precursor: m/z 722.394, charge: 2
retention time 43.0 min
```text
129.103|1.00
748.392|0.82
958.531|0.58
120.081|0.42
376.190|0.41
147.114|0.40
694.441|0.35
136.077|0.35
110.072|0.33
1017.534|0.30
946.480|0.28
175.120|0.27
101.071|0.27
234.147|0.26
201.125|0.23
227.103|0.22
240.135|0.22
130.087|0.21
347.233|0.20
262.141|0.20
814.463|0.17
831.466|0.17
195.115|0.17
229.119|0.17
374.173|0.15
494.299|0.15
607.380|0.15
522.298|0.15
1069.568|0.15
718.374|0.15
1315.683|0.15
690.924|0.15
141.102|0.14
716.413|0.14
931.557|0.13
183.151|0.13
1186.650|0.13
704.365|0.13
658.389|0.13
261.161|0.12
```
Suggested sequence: KEVEPIPEFIDK
Conf.: 0.99
Elemental formula: C67H106N14O21; Explained intensity: 49%; Bonds covered: 8 of 11; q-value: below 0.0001; From protein: Valine--tRNA ligase, mitochondrial (VAS1, P07806); Protein positions: 117-128; Protein's organism: Saccharomyces cerevisiae; Precursor neutral mass: 1442.773 Da; Residues whose order the peaks leave open: V3-E4, P5-I6, P7-E8
What each peak is: 147.114 (y1) | 262.141 (y2) | 522.298 (y4) | 748.392 (y6) | 958.531 (y8) | 1186.650 (y10) | 1315.683 (y11) | 1069.568 (b9) | 129.103 (y1-H2O) | 130.087 (y1-NH3) | 240.135 (b2-H2O) | 374.173 (int. PEF) | 376.190 (int. FID) | 120.081 (imm(F))

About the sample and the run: The sample comes from Saccharomyces cerevisiae. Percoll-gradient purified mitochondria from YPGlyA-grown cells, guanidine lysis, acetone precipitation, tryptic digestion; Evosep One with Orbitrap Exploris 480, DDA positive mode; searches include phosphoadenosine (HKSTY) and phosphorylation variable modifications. Sample conditions: material: mitochondria; genotype: fmp40 deletion; method: Orbitrap Exploris 480, DDA positive mode. The proteins underwent trypsin digestion. The experiment used HCD for fragmentation.